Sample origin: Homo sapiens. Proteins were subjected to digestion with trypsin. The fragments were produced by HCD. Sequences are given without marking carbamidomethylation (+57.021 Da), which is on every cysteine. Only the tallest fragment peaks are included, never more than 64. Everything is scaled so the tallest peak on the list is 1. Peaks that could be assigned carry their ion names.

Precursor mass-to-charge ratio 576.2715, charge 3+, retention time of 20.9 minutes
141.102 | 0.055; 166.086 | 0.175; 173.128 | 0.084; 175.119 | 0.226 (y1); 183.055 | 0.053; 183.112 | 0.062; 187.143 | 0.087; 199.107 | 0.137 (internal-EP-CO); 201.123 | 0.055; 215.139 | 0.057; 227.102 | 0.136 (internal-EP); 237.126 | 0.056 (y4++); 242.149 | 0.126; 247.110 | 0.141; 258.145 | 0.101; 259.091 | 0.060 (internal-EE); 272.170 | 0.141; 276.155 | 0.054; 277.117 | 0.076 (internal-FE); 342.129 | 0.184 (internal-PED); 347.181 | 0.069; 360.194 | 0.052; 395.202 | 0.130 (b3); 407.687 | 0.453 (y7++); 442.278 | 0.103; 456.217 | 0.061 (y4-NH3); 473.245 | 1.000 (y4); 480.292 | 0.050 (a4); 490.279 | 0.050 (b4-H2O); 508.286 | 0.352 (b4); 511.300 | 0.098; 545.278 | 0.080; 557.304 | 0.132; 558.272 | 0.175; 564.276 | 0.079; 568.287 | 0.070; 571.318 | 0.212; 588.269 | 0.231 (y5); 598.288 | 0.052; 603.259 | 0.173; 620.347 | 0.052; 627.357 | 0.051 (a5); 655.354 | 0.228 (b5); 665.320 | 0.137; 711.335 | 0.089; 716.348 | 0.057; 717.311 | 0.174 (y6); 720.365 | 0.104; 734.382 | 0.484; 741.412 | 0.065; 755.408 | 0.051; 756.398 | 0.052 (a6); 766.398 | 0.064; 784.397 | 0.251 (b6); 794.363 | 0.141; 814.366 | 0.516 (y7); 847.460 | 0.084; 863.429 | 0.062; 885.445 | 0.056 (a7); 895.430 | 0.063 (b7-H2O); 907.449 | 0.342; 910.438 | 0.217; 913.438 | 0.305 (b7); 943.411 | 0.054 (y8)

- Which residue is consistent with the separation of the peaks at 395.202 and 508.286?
  The difference is 113.084, which corresponds to leucine or isoleucine (L/I), residue mass 113.084.

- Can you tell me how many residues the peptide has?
  It has 14 residues.

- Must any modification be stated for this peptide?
  Yes, the peptide is modified: acetylation on the N-terminus.

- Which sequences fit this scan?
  {"[+42.0106]-HSKLFEEPEDPSNR": 0.95}

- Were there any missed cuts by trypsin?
  It contains 1, located after K3.

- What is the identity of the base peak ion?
  m/z 473.245 represents y4, namely the last 4 residues (PSNR), charge 1+.